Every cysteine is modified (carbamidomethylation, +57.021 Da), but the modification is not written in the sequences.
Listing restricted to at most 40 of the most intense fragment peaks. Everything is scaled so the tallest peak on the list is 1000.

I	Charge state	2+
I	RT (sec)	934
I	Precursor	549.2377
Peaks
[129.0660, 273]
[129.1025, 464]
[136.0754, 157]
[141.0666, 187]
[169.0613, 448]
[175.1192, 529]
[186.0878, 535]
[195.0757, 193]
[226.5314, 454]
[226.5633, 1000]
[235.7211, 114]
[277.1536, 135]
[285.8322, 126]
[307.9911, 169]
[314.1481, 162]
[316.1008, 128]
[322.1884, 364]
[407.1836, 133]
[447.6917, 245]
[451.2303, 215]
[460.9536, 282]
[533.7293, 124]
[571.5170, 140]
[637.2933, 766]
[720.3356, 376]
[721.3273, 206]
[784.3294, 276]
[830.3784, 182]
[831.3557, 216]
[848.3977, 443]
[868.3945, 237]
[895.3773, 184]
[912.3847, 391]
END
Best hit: GQQM[Oxidation]GEEFR (99%)
Mass error: +0.1 ppm | Intensity explained: 44% | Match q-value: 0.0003 | Precursor neutral mass: 1096.461 Da
Peak labels: [(169.0613, "b2-NH3"), (175.1192, "y1"), (186.0878, "b2"), (314.1481, "b3"), (322.1884, "y2"), (447.6917, "y7-H2O++"), (451.2303, "y3"), (637.2933, "y5"), (720.3356, "y6-CH4SO"), (784.3294, "y6"), (912.3847, "y7")]

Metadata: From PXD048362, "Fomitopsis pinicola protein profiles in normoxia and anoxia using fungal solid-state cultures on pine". The material is from Fomitopsis pinicola. The proteins were cleaved with trypsin. Source instrument: Orbitrap Exploris 480.